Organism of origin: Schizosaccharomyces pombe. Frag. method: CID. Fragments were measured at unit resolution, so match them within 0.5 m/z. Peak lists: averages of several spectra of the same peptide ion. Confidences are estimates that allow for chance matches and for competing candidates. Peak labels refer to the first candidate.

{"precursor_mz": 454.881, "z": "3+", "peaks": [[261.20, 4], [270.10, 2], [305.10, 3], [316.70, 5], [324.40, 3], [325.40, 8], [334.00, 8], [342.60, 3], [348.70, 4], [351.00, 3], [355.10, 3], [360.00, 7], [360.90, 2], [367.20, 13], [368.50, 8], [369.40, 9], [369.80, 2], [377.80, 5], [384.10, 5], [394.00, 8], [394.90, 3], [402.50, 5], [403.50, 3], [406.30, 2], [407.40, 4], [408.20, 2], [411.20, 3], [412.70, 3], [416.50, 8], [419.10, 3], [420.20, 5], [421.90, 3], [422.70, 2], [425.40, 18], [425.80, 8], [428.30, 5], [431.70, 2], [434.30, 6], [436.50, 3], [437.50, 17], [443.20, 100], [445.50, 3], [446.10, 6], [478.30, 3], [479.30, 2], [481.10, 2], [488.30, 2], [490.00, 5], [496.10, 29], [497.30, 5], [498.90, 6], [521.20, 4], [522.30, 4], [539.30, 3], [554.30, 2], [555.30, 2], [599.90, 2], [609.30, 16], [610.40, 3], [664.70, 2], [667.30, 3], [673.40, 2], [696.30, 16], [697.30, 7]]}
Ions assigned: {"367.20": "y3", "425.40": "b8-18^2+", "496.10": "y4", "497.30": "y4 isotope", "609.30": "y5", "610.40": "y5 isotope", "667.30": "b6", "696.30": "y6", "697.30": "y6 isotope"}
Candidate: QHSADQSLEGYK - good
Monoisotopic mass: 1361.6212 Da
Explained intensity: 25%
Cleavages seen: 4 of 11
Protein match: Checkpoint signal transducer rad24 (rad24, P42656)
Order not fixed by the main ion series: Q1-Q6, G10-K12